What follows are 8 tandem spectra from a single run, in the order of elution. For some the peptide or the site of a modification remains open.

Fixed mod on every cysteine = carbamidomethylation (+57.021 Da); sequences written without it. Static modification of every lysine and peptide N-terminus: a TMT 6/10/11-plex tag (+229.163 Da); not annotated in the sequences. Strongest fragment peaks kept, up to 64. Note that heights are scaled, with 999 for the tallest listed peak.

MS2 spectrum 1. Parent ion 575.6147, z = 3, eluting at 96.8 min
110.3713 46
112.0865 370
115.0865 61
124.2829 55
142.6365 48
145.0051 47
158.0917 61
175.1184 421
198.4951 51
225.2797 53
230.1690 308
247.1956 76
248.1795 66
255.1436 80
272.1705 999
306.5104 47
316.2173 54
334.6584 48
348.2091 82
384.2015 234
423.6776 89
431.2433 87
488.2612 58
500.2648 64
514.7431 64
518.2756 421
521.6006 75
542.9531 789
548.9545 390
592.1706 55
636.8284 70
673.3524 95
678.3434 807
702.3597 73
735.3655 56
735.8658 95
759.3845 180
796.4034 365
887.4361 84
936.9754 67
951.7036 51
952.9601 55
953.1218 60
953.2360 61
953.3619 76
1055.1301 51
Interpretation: NSSPSGAGASART[Phospho]PR [90%]; alternatively NSSPSGAGAS[Phospho]ARTPR [5%]
Formula: C63[13C]4H115N23[15N]O27P; Matched intensity: 65%; Species: Chlamydomonas reinhardtii
Fragment annotation under the best match: 112.0865 -> imm. R-NH3, 158.0917 -> y1-NH3, 175.1184 -> y1, 230.1690 -> tag ion, 255.1436 -> y2-NH3, 272.1705 -> y2, 316.2173 -> a1, 431.2433 -> b2, 500.2648 -> b3-H2O, 518.2756 -> b3, 542.9531 -> parent-H3PO4³⁺, 636.8284 -> b12²⁺, 678.3434 -> b13-H3PO4²⁺, 702.3597 -> b5, 759.3845 -> b6, 887.4361 -> b8

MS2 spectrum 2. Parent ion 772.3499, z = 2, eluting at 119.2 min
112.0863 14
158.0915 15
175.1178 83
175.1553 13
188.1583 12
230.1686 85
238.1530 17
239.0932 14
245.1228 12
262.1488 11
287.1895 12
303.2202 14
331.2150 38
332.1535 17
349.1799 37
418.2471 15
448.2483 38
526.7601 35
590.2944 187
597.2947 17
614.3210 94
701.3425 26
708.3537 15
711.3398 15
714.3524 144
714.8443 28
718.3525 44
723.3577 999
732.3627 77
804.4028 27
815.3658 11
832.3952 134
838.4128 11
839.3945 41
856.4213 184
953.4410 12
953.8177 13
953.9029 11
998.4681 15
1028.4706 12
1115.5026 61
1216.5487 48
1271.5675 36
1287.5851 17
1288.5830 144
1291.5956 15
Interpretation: TSGDQNPS[Phospho]VSSR [99%]
Formula: C55[13C]4H100N18[15N]O27P; Matched intensity: 74%; Species: Chlamydomonas reinhardtii
Fragment annotation: 112.0863 -> imm. R-NH3, 158.0915 -> y1-NH3, 175.1178 -> y1, 230.1686 -> tag ion, 245.1228 -> y2-NH3, 262.1488 -> y2, 303.2202 -> a1, 331.2150 -> b1, 332.1535 -> y3-NH3, 349.1799 -> y3, 418.2471 -> b2, 448.2483 -> y4, 590.2944 -> b4, 614.3210 -> y6-H3PO4, 718.3525 -> b5, 723.3577 -> parent-H3PO4²⁺, 804.4028 -> a6, 815.3658 -> b6-NH3, 832.3952 -> b6, 856.4213 -> y8-H3PO4, 998.4681 -> b8-H3PO4, 1028.4706 -> y10-H3PO4, 1115.5026 -> y11-H3PO4

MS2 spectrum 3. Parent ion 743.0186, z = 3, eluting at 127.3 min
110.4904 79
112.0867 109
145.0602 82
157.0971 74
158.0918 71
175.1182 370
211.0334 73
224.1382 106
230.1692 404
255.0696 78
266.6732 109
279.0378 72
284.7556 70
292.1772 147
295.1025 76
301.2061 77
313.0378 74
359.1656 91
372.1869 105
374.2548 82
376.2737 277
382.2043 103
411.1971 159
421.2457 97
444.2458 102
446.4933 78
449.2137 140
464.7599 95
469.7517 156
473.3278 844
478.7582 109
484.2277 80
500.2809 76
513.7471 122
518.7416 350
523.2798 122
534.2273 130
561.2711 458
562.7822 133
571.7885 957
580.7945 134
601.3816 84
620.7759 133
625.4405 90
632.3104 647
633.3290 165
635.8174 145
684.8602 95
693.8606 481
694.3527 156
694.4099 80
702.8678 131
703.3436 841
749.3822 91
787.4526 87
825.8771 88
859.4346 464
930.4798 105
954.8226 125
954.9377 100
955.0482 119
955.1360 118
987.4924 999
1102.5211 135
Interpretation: ARGS[Phospho]GTGASADGAGVAAGGAGGSR [80%]; alternatively ARGSGTGAS[Phospho]ADGAGVAAGGAGGSR [10%]; alternatively ARGSGT[Phospho]GASADGAGVAAGGAGGSR [10%]
Species: Chlamydomonas reinhardtii
Fragment annotation under the best match: 112.0867 -> imm. R-NH3, 145.0602 -> int GS, 157.0971 -> int GV, 158.0918 -> y1-NH3, 175.1182 -> y1, 230.1692 -> tag ion, 292.1772 -> b4-H3PO4²⁺, 301.2061 -> b1, 359.1656 -> y4-NH3, 411.1971 -> b6-H2O²⁺, 478.7582 -> b9-H3PO4²⁺, 484.2277 -> b8²⁺, 518.7416 -> b9-H2O²⁺, 561.2711 -> y7, 571.7885 -> b11-H3PO4²⁺, 620.7759 -> b11²⁺, 632.3104 -> y8, 635.8174 -> b13-H3PO4²⁺, 703.3436 -> y9, 749.3822 -> b16-H3PO4²⁺, 859.4346 -> y11, 930.4798 -> y12, 954.9377 -> b21²⁺, 987.4924 -> y13, 1102.5211 -> y14

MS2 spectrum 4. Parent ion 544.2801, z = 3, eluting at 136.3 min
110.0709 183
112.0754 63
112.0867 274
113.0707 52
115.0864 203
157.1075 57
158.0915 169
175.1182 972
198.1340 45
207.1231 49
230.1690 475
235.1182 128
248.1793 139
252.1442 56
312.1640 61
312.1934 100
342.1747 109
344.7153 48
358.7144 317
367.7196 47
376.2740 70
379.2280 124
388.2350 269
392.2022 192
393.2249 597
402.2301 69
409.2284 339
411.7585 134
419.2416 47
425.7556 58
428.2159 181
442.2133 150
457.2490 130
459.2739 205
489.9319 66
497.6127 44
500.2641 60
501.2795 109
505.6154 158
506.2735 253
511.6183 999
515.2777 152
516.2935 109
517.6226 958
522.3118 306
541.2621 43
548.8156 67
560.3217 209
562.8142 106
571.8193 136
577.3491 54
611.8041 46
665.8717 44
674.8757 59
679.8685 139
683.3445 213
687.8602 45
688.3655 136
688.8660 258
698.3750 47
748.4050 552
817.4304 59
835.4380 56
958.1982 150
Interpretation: SAATRS[Phospho]PELPHR [99%]
Formula: C63[13C]4H113N21[15N]O23P; Matched intensity: 60%; Species: Chlamydomonas reinhardtii
Fragment annotation: 110.0709 -> imm. H, 112.0867 -> imm. R-NH3, 157.1075 -> y1-H2O, 158.0915 -> y1-NH3, 175.1182 -> y1, 207.1231 -> int PH-CO, 230.1690 -> tag ion, 235.1182 -> int PH, 358.7144 -> b5²⁺, 388.2350 -> b2, 392.2022 -> y3-NH3, 393.2249 -> b6-H3PO4²⁺, 409.2284 -> y3, 442.2133 -> b6²⁺, 459.2739 -> b3, 506.2735 -> b8-H3PO4²⁺, 511.6183 -> parent-H3PO4³⁺, 522.3118 -> y4, 560.3217 -> b4, 562.8142 -> b9-H3PO4²⁺, 611.8041 -> b9²⁺, 679.8685 -> b11-H3PO4²⁺, 748.4050 -> y6, 817.4304 -> y7-H3PO4

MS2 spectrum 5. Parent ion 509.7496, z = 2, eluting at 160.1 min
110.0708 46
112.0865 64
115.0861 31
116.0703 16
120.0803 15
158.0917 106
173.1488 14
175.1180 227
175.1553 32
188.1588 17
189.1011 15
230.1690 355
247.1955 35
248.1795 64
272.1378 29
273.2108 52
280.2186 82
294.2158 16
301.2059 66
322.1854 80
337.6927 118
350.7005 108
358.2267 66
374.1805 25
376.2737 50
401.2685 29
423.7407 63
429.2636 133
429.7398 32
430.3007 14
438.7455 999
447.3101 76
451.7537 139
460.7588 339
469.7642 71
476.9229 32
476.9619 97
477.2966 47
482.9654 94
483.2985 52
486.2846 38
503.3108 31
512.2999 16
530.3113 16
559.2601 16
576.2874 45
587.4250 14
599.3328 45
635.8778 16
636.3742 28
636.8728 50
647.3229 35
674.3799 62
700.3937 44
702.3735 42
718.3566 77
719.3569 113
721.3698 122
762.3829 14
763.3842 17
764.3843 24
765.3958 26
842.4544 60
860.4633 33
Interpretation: AGATS[Phospho]FR [90%]; alternatively AGAT[Phospho]SFR [5%]
Formula: C38[13C]4H69N11[15N]O15P; Matched intensity: 33%; Species: Chlamydomonas reinhardtii
Fragment annotation under the best match: 112.0865 -> imm. R-NH3, 120.0803 -> imm. F, 158.0917 -> y1-NH3, 175.1180 -> y1, 230.1690 -> tag ion, 273.2108 -> a1, 301.2059 -> b1, 322.1854 -> y2, 358.2267 -> b2, 401.2685 -> a3, 429.2636 -> b3, 460.7588 -> parent-H3PO4²⁺, 512.2999 -> b4-H2O, 530.3113 -> b4, 599.3328 -> b5-H3PO4

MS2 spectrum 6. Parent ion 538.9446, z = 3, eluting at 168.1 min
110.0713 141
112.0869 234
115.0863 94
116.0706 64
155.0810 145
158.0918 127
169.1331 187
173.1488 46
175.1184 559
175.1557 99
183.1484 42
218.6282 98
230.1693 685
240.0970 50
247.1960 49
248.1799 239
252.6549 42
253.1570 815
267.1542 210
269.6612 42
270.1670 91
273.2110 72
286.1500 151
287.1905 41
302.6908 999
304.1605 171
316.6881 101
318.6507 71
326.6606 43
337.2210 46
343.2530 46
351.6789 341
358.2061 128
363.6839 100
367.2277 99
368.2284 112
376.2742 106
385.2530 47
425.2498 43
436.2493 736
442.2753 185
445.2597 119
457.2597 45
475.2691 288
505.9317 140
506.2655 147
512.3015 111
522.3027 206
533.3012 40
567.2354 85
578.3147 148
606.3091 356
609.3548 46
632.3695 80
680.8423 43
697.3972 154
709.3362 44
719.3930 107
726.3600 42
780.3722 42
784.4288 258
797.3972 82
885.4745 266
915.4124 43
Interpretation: HS[Phospho]PVTSSAPGPLR [99%]
Formula: C64[13C]4H113N19[15N]O23P; Matched intensity: 42%; Species: Chlamydomonas reinhardtii
Fragment annotation: 110.0713 -> imm. H, 112.0869 -> imm. R-NH3, 158.0918 -> y1-NH3, 175.1184 -> y1, 218.6282 -> b2-H3PO4²⁺, 230.1693 -> tag ion, 267.1542 -> b3-H3PO4²⁺, 270.1670 -> y5²⁺, 316.6881 -> b4-H3PO4²⁺, 367.2277 -> b1, 368.2284 -> y3-NH3, 385.2530 -> y3, 425.2498 -> y4-NH3, 436.2493 -> b2-H3PO4, 442.2753 -> y4, 522.3027 -> y5-NH3, 533.3012 -> b3-H3PO4, 632.3695 -> b4-H3PO4, 697.3972 -> y7, 784.4288 -> y8, 885.4745 -> y9

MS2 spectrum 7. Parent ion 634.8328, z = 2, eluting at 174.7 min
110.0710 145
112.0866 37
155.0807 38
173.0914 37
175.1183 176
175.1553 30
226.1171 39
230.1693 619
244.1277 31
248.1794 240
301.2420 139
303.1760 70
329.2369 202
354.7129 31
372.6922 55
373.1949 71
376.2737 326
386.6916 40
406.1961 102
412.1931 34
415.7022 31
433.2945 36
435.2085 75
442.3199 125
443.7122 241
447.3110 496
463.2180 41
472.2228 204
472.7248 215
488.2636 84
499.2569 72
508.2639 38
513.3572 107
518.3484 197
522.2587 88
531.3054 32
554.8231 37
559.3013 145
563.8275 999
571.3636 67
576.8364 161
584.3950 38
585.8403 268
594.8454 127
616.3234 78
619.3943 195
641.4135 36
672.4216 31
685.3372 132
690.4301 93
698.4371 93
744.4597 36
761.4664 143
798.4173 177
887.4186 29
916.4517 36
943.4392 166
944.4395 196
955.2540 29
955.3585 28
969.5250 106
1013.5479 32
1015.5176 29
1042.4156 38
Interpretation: VLAAGGTS[Phospho]QR [75%]; alternatively VLAAGGT[Phospho]SQR [25%]
Species: Chlamydomonas reinhardtii
Fragment annotation under the best match: 112.0866 -> imm. R-NH3, 175.1183 -> y1, 230.1693 -> tag ion, 301.2420 -> a1, 303.1760 -> y2, 329.2369 -> b1, 442.3199 -> b2, 513.3572 -> b3, 584.3950 -> b4, 585.8403 -> parent-H3PO4²⁺, 641.4135 -> b5, 698.4371 -> b6

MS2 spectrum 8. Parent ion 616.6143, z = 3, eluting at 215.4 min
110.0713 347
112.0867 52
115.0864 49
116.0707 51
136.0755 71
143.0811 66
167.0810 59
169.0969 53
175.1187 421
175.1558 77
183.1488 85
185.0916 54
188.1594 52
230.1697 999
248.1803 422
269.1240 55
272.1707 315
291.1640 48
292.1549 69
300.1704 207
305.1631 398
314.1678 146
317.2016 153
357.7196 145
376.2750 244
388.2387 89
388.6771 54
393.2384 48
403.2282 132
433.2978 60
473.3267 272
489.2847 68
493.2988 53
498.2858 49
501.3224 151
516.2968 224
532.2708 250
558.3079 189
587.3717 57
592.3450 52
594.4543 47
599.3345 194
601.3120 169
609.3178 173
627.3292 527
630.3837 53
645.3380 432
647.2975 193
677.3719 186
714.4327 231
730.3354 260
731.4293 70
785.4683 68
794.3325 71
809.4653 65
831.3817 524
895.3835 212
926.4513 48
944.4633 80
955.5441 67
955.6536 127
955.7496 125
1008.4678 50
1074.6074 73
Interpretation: SATSS[Phospho]PLTM[Oxidation]DEVER [65%]; alternatively SATS[Phospho]SPLTM[Oxidation]DEVER [30%]
Species: Chlamydomonas reinhardtii
Fragment annotation under the best match: 112.0867 -> imm. R-NH3, 175.1187 -> y1, 230.1697 -> tag ion, 317.2016 -> b1, 388.2387 -> b2, 403.2282 -> y3, 489.2847 -> b3, 532.2708 -> y4, 558.3079 -> b4-H2O, 645.3380 -> b5-H3PO4, 647.2975 -> y5, 730.3354 -> y6-CH4SO, 794.3325 -> y6, 831.3817 -> y7-CH4SO, 895.3835 -> y7, 944.4633 -> y8-CH4SO, 1008.4678 -> y8

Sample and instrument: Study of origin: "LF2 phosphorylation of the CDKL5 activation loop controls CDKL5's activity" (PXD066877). Biological source: Chlamydomonas reinhardtii. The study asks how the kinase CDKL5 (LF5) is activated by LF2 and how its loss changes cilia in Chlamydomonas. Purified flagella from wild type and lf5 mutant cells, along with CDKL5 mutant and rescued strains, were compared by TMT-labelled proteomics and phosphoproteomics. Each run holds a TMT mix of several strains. Sample conditions: method: TMT 6-plex, Q Exactive Plus. The peptides come from proteins digested with trypsin. How were the ions fragmented? By HCD.